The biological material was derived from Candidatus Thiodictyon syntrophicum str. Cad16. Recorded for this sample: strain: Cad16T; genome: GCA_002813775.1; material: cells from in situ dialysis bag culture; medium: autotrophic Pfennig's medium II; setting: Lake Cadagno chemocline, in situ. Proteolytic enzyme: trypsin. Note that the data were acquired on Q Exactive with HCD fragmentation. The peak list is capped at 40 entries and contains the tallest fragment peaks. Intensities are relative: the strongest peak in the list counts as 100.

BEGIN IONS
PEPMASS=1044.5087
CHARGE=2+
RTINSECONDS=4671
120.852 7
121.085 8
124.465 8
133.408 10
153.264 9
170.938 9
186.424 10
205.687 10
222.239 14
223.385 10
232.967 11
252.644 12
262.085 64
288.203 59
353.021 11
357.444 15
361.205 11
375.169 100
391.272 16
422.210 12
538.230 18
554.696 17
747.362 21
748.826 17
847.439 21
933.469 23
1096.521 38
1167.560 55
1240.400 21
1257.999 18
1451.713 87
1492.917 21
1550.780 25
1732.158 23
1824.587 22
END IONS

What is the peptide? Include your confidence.
M(ox)NIYVGNLAYSVTQDDLR
P(correct): 99%

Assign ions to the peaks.
262.085 (b2); 288.203 (y2); 375.169 (b3); 538.230 (b4); 747.362 (y6); 933.469 (y8); 1096.521 (y9); 1167.560 (y10); 1451.713 (y13); 1550.780 (y14)

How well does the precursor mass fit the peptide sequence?
That is an error of +1.7 ppm, since the calculated m/z is 1044.5070.

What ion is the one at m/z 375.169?
The ion observed at m/z 375.169 is b3. It represents the first 3 residues (MNI), charge 1+.

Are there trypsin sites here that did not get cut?
Count: 0.